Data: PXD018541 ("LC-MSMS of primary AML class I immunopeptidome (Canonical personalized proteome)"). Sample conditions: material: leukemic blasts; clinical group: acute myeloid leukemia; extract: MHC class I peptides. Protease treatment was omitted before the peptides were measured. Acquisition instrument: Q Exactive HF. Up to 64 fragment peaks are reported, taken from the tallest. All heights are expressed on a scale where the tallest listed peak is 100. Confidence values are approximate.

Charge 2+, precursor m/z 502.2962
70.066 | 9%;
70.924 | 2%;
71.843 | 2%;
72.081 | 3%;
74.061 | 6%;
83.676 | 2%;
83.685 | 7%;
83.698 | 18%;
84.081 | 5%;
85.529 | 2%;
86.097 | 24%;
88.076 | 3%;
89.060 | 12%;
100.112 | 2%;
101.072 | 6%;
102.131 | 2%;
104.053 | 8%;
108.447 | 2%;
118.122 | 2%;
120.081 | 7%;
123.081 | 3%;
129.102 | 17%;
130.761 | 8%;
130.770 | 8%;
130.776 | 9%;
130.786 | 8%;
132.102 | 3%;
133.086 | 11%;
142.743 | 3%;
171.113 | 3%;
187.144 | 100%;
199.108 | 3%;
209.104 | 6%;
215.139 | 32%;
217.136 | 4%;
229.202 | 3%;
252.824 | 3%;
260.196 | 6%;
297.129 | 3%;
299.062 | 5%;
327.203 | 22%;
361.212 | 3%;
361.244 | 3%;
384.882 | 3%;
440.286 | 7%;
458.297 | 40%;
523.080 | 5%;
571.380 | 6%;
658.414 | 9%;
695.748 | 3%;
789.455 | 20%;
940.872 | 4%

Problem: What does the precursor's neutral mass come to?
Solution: It is 1002.578 Da, since (m/z − 1.00728) × 2 gives that value.

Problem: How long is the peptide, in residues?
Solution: The peptide is 9 residues long.

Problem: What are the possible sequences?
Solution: TLMSLPTKI
Match probability: 99%
Lower-ranked matches: none close

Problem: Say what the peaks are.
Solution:
m/z 70.066: immonium P
m/z 74.061: a1
m/z 84.081: immonium K-NH3
m/z 86.097: immonium L/I
m/z 104.053: immonium M
m/z 132.102: y1
m/z 171.113: int(PT-CO)
m/z 187.144: a2
m/z 199.108: int(PT)
m/z 215.139: b2
m/z 260.196: y2
m/z 327.203: int(PTK)
m/z 361.244: y3
m/z 440.286: y4-H2O
m/z 458.297: y4
m/z 571.380: y5
m/z 658.414: y6
m/z 789.455: y7

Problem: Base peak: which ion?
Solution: The ion at m/z 187.144 is a2, corresponding to the first 2 residues (TL), charge 1+, minus CO.